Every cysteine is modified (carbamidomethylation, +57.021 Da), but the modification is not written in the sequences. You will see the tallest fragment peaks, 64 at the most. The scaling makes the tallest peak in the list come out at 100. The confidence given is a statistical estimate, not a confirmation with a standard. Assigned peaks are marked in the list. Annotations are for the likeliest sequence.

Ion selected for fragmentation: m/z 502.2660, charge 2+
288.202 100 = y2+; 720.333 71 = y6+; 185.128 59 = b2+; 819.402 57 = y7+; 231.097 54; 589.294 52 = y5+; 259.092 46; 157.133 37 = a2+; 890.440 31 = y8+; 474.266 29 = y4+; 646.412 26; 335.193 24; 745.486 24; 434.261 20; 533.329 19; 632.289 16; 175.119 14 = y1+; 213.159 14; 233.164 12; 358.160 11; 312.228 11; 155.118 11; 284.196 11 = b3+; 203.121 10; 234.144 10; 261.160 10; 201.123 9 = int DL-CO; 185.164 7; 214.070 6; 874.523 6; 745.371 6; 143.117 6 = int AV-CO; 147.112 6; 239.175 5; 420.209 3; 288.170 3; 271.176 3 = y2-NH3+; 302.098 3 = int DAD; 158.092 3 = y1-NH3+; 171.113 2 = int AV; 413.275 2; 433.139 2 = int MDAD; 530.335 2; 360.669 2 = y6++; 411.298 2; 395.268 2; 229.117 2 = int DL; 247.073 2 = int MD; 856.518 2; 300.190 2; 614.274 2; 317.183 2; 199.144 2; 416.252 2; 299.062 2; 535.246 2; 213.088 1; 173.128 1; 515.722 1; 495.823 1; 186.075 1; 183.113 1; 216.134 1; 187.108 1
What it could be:
- LAVMDADLR: almost certain, 99%
Precursor error: +0.6 ppm; Share of listed intensity explained: 56%; Cleavages seen: 7 of 8; From protein: Uncharacterized protein (B9G79_15850, A0A1Z3NBW7); Residues: 471-479; Organism: Bdellovibrio bacteriovorus; Order not fixed by the main ion series: A6-D7

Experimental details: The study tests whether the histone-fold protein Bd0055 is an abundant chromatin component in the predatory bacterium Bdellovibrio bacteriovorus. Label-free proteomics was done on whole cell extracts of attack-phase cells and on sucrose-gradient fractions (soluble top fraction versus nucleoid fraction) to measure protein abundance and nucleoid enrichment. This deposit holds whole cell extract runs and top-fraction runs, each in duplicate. Sample details: organism: Bdellovibrio bacteriovorus; material: cells; extract: whole cell extract; method: Q Exactive, HCD, 120 min gradient. The proteins were cleaved with trypsin. Fragmentation was done with HCD.